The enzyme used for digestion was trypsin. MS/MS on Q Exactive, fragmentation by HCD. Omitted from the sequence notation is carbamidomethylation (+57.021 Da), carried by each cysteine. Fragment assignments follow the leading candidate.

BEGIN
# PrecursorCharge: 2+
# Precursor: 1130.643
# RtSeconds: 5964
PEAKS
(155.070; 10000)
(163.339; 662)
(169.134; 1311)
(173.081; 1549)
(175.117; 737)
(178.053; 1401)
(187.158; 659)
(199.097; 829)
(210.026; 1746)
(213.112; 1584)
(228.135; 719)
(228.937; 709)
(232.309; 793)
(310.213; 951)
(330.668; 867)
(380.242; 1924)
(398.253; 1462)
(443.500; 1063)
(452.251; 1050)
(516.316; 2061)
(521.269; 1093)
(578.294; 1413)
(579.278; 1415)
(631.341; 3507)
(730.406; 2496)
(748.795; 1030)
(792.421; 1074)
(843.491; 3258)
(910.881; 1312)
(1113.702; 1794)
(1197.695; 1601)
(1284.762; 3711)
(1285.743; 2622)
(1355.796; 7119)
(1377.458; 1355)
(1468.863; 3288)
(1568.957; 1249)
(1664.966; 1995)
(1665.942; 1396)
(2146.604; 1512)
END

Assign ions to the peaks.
[(175.117, "y1+"), (516.316, "y4+"), (631.341, "y5+"), (730.406, "y6+"), (843.491, "y7+"), (1284.762, "y11+"), (1355.796, "y12+"), (1468.863, "y13+"), (1664.966, "y15+"), (452.251, "b4+"), (792.421, "b8+"), (521.269, "b5-H2O+"), (578.294, "b6-H2O+"), (579.278, "b6-NH3+"), (310.213, "a3+"), (228.135, "int IN")]

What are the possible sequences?
1) [Gln->pyro-Glu]-QLINSGPVIASQLLLVDEVIR | high, 99%

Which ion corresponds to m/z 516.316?
m/z 516.316 is assigned as y4+, that is, the last 4 residues (EVIR), charge 1+.

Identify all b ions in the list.
b4 and b8.

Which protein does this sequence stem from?
T-complex protein 1 subunit zeta 1 (CCT6A, Q9M888), residues 506 to 526 (other genes whose proteins hold it: 4).